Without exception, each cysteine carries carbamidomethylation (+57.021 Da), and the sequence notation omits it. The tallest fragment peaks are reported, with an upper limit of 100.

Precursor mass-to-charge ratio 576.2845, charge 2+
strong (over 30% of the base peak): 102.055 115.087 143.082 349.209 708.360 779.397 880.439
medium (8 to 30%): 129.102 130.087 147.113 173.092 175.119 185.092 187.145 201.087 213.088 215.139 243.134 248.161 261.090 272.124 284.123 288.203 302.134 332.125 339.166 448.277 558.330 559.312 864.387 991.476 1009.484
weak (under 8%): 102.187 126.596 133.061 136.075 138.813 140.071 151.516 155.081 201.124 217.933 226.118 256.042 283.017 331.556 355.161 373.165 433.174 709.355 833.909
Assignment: AAETAMEVTTK, probability 0.99
Modifications: none
Calculated monoisotopic mass: 1150.5540 Da
Backbone bonds with an ion: 8 of 10
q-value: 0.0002
Precursor neutral mass: 1150.554 Da
Cleavage: one end was not made by the enzyme
Peaks accounted for:
mz,ion
143.082,b2
115.087,a2
708.360,y6
880.439,y8
349.209,y3
102.055,Imm-E
779.397,y7
448.277,y4
147.113,y1
248.161,y2
272.124,b3
1009.484,y9
201.087,internal-AE
129.102,y1-H2O
284.123,internal-AET-H2O
173.092,internal-TA
332.125,internal-AME
261.090,internal-ME
302.134,internal-AET
130.087,y1-NH3
559.312,y5-H2O
991.476,y9-H2O
201.124,internal-VT
433.174,internal-ETAM
373.165,b4
355.161,b4-H2O
155.081,internal-TA-H2O

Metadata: Proteins were proteolysed with trypsin. Instrument: Q Exactive HF (fragmentation by HCD).